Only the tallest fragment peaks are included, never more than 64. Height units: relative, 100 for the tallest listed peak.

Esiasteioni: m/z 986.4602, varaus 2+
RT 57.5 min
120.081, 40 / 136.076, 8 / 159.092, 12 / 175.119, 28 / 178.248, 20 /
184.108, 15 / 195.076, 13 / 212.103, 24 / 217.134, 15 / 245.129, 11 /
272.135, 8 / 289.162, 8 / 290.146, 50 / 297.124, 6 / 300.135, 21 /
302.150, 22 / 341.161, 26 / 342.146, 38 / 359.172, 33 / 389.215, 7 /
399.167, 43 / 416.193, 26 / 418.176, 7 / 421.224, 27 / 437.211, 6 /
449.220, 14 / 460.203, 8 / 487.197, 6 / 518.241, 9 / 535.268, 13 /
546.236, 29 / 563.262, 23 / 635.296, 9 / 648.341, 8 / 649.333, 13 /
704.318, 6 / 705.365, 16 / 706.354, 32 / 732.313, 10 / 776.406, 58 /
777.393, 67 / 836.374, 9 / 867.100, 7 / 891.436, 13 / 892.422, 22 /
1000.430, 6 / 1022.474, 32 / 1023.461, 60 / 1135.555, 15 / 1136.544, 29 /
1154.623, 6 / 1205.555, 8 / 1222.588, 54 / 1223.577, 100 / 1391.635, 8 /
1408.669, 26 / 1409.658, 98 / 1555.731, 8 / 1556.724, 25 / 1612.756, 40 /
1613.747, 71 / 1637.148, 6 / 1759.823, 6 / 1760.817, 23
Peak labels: 120.08 F immonium, 136.08 Y immonium, 159.09 W immonium, 175.12 y1, 184.11 a2, 195.08 b2-NH3, 212.10 b2, 217.13 internal PF-CO, 245.13 internal PF, 272.14 y2-H2O, 290.15 y2, 302.15 internal PFG, 341.16 b3-H2O, 342.15 b3-NH3, 359.17 b3, 389.22 y3, 399.17 b4-NH3, 416.19 b4, 449.22 internal PFGF, 518.24 internal WSIM, 535.27 a5, 546.24 b5-NH3, 563.26 b5, 635.30 internal PFGFW, 649.33 y5, 706.35 y6, 732.31 b6-NH3, 777.39 y7, 836.37 b7, 892.42 y8, 1023.46 y9, 1136.54 y10, 1205.56 y11-H2O, 1223.58 y11, 1391.64 y12-H2O, 1409.66 y12, 1556.72 y13, 1613.75 y14, 1760.82 y15
Sequence: NPFGFWSIMDAGPYVN[+0.9840]R
Est. probability: 95%
Monoisotopic mass: 1970.8985 Da | Matched intensity: 73% | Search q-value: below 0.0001 | Order not shown by the fragments: N1-P2, P13-Y14

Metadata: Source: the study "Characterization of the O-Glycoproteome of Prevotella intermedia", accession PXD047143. This one is from Prevotella intermedia ATCC 25611 = DSM 20706. Recorded for this sample: strain: ATCC 25611. enzyme=trypsin. What were the spectra measured on? Orbitrap Fusion Lumos.